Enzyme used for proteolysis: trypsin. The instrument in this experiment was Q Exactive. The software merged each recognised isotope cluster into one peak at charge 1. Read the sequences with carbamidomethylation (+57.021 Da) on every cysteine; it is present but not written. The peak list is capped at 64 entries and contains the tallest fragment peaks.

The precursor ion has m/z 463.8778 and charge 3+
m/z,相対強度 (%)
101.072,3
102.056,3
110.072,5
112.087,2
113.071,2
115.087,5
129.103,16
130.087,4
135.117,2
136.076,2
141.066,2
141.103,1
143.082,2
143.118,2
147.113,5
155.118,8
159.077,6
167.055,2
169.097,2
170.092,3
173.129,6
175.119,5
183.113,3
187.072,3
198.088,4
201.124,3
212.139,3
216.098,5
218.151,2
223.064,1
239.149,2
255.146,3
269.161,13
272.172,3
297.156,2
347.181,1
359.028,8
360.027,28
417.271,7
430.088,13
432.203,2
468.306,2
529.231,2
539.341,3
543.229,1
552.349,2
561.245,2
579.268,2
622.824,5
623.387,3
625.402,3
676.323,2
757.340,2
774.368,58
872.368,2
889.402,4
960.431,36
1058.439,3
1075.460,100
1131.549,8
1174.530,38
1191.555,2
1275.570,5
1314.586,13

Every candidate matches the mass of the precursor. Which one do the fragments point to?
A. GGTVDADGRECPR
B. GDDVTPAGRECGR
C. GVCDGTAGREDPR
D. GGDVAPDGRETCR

A, that is, GGTVDADGRECPR. A count of matched b and y ions gives 11 for A, 1 for B, 2 for C and 2 for D.

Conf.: confident, 99%
Fragment ions: 175.12: y1 | 272.17: y2 | 432.20: y3 | 561.25: y4 | 774.37: y6 | 889.40: y7 | 960.43: y8 | 1075.46: y9 | 1174.53: y10 | 1275.57: y11 | 216.10: b3 | 255.15: y2-NH3 | 543.23: y4-H2O | 757.34: y6-NH3 | 872.37: y7-NH3 | 1058.44: y9-NH3 | 529.23: y9-H2O^2 | 1314.59: y12-H2O | 198.09: b3-H2O | 297.16: b4-H2O | 141.07: internal-GT-H2O | 159.08: internal-GT | 173.13: internal-TV-CO | 183.11: internal-TV-H2O | 187.07: internal-DA | 201.12: internal-TV | 102.06: imm. E | 112.09: imm. R-NH3